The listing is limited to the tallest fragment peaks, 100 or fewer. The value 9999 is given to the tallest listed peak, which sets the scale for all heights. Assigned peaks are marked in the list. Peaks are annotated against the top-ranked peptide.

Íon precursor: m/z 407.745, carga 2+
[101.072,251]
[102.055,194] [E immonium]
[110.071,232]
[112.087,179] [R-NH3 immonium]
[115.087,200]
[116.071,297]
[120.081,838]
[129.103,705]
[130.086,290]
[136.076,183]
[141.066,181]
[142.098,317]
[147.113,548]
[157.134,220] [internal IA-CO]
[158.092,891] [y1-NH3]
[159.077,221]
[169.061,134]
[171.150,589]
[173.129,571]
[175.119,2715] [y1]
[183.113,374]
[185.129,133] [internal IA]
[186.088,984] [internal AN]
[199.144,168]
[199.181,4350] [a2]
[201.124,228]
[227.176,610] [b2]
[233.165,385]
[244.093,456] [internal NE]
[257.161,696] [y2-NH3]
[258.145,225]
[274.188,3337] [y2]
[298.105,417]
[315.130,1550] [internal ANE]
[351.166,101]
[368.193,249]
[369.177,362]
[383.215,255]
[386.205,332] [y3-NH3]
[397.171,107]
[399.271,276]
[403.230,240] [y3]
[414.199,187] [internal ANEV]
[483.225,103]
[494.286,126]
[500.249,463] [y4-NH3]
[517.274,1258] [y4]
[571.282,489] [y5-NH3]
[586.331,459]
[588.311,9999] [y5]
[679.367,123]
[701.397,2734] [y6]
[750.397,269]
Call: IIANEVR
Estimated probability: 99%
PTMs: none
Matched intensity: 77%
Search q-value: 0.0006
Order taken from the database: none

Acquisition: Sample conditions: material: cell pellet. The protease here was trypsin. Mass spectrometer used: Q Exactive.